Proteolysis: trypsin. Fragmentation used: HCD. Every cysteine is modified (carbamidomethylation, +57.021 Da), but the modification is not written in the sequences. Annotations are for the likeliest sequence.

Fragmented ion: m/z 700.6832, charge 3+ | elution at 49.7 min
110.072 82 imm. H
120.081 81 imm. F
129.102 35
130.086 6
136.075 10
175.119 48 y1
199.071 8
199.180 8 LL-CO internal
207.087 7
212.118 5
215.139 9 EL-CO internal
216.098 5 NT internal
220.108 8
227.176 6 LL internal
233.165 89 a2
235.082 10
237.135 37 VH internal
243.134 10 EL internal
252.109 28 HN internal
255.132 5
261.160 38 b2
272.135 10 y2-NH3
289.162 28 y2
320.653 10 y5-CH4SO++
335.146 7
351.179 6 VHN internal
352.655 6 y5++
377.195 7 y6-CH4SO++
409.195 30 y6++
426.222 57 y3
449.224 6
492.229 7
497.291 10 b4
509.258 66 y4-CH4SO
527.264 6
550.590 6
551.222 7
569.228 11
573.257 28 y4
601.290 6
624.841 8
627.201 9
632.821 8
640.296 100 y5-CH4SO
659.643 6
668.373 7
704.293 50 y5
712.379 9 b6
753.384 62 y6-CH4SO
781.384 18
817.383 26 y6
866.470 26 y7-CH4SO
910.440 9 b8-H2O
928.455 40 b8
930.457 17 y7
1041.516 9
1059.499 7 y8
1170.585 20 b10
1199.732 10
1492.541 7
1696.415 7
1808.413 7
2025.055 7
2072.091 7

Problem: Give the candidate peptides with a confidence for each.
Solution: FIVHNTSELELLMM(+15.99)HNR 98%

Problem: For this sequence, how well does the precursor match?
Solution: The theoretical value, m/z 700.6837, yields a relative error of -0.7 ppm.

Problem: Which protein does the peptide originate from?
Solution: Large ribosomal subunit protein eL32y (RPL32B, Q9FHG2), residues 75 to 91.

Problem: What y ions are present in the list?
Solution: y1, y2, y3, y4, y5, y6, y7 and y8.